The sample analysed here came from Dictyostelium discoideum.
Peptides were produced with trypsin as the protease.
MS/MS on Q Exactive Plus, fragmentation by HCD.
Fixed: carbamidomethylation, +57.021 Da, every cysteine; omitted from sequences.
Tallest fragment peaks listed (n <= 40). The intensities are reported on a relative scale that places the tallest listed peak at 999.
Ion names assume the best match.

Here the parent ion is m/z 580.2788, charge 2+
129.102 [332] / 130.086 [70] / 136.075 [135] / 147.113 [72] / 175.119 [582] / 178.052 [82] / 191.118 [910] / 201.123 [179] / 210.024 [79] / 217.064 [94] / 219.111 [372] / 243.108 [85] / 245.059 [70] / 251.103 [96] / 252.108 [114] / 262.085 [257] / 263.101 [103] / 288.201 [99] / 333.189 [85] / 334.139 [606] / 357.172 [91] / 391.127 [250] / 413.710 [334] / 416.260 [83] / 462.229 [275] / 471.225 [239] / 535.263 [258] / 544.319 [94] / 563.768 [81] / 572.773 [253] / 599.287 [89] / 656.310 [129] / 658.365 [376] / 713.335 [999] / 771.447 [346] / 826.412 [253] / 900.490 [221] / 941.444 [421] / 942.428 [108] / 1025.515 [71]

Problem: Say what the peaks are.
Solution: 175.119 is y1 +R; 333.189 is y3 +SA; 462.229 is y4 +E; 599.287 is y5 +H; 656.310 is y6 +G; 713.335 is y7 +G; 357.172 is y7^2; 826.412 is y8 +L; 413.710 is y8^2; 941.444 is y9 +D; 471.225 is y9^2; 219.111 is b2 +AF; 334.139 is b3 +D; 191.118 is a2; 252.108 is int GGH; 263.101 is int FD

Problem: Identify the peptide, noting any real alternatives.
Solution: AFDLGGHESAR (near certain, 99%)

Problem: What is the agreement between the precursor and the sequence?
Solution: The deviation from the calculated m/z of 580.2782 is +1.1 ppm.

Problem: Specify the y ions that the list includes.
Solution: y1, y3, y4, y5, y6, y7, y8 and y9.